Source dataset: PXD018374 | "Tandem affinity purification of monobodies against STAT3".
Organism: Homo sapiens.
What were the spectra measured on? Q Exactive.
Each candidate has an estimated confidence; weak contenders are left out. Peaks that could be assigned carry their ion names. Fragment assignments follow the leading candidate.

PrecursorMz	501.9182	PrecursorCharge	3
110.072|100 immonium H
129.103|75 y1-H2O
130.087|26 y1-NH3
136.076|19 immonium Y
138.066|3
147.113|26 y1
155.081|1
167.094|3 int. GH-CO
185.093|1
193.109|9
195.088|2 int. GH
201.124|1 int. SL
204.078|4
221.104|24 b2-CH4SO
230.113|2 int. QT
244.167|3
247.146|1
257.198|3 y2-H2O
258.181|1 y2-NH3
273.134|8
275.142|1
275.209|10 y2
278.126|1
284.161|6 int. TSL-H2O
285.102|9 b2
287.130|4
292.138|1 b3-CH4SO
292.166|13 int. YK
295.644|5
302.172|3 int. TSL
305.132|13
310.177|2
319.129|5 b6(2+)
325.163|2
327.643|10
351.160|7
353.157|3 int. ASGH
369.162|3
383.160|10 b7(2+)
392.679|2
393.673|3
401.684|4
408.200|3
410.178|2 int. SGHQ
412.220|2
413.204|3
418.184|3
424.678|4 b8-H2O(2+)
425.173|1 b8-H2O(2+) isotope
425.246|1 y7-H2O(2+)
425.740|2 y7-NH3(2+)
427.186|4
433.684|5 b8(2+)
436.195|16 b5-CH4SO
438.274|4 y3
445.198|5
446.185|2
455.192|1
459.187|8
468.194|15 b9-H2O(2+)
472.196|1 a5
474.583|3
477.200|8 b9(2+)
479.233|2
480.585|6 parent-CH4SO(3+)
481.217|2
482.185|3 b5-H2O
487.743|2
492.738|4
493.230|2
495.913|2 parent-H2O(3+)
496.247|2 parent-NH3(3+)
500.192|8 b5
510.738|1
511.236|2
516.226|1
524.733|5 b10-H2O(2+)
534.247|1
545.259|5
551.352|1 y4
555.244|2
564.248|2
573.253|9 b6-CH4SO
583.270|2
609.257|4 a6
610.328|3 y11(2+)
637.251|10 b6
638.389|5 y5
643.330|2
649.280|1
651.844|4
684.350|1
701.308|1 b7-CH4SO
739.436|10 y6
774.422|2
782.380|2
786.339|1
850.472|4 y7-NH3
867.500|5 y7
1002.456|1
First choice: HM[Oxidation]ASGHQTSLYKK
Reliability: almost certain
Modifications: oxidation on M2; Monoisotopic mass: 1502.7300 Da; Explained intensity: 75%; Precursor neutral mass: 1502.733 Da